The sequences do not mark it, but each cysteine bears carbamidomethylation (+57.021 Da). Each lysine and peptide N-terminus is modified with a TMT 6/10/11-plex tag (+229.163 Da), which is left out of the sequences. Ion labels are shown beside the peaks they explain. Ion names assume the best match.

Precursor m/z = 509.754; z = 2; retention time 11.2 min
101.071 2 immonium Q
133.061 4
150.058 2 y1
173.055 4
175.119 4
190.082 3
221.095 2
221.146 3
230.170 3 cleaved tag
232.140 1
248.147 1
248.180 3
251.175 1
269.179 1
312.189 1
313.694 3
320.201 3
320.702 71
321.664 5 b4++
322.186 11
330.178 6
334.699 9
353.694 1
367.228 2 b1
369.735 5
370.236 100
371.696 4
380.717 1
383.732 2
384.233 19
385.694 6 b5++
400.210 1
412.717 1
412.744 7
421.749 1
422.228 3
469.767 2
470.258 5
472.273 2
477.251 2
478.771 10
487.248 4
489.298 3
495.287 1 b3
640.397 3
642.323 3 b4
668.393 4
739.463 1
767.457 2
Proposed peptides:
1) HAGM(ox)QVM, likely, 80%

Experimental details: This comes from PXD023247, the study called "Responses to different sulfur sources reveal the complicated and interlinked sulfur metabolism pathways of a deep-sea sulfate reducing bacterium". The analysed material came from Oceanidesulfovibrio marinus. Conditions of this sample: run type: fraction series; strain: CS1; material: cells. The peptides result from digestion with trypsin. For these measurements the instrument was Q Exactive Plus and fragmentation was done by HCD.